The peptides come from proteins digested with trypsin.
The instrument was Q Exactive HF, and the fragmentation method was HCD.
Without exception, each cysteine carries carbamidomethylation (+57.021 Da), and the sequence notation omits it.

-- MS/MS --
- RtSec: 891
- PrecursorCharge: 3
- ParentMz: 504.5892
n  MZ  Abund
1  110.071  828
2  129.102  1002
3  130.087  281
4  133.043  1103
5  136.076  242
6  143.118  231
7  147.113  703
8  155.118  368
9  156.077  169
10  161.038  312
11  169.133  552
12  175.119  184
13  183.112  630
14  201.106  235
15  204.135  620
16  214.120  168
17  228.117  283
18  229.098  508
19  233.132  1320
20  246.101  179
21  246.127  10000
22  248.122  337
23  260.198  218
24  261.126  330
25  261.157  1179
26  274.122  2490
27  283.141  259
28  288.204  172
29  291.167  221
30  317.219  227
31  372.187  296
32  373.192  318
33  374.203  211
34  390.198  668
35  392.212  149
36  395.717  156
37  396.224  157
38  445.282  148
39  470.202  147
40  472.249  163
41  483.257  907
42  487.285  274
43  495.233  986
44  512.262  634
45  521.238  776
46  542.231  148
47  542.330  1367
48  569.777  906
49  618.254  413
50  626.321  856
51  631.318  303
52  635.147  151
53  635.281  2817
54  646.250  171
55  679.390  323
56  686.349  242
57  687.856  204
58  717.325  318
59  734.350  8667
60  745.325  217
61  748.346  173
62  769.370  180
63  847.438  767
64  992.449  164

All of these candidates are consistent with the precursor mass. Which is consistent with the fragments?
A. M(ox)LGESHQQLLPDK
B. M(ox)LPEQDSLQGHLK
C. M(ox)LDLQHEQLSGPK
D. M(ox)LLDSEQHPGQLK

Choose D, M(ox)LLDSEQHPGQLK. The b and y ion matches total 3 for A, 4 for B, 4 for C and 9 for D.

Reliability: 0.99
Peak identities: 110.071 is imm(H), 129.102 is y1-H2O, 130.087 is y1-NH3, 147.113 is y1, 233.132 is a2, 260.198 is y2, 261.126 is b2, 395.717 is y7-NH3++, 445.282 is y4, 483.257 is precursor-CH4SO+++, 512.262 is y9++, 542.330 is y5, 569.777 is y10++, 626.321 is y11++, 679.390 is y6, 769.370 is b7-CH4SO
Another precursor seems to contribute: CIVNMEGGK (2+), giving 204.135 is y2, 261.157 is y3, 274.122 is b2, 373.192 is b3, 390.198 is y4, 521.238 is y5, 635.281 is y6, 734.350 is y7, 847.438 is y8